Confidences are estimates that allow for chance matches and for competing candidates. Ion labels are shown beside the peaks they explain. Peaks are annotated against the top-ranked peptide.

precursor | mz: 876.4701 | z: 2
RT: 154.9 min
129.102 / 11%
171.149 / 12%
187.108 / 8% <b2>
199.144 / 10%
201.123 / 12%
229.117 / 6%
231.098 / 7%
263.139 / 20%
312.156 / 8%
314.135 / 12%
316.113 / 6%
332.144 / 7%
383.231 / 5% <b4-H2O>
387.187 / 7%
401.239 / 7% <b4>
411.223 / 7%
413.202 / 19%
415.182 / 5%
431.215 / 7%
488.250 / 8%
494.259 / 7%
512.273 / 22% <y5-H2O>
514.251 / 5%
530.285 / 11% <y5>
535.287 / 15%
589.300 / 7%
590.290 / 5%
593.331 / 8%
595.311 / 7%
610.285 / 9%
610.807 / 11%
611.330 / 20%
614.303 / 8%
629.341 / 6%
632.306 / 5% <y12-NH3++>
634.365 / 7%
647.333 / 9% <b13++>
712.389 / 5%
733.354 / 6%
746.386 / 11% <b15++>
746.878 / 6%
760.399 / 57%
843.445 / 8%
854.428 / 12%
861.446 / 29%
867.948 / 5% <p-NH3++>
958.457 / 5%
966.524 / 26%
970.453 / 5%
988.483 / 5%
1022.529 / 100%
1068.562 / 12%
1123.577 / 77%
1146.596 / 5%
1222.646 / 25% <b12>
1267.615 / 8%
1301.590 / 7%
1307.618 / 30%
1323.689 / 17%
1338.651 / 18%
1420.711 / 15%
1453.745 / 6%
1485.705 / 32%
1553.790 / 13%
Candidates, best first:
  SVLTAFGDKVGFAPTLE (confidence 0.40)
Neutral mass: 1750.926 Da

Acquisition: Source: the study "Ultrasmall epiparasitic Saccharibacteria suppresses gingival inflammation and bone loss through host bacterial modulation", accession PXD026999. The origin of the sample is Schaalia odontolytica. Cells grown 24 h in BHI; SDS boiling, freeze-thaw and washes to purify cell walls; mutanolysin release of cell wall proteins; FASP trypsin digestion; C18 cleanup; nanoLC-MS/MS on Orbitrap Fusion. Sample conditions: material: cell wall; medium: brain heart infusion (BHI) broth; time: 24 h growth; extract: mutanolysin-released cell wall proteins. Protease used: trypsin. Instrument of acquisition: Orbitrap Fusion.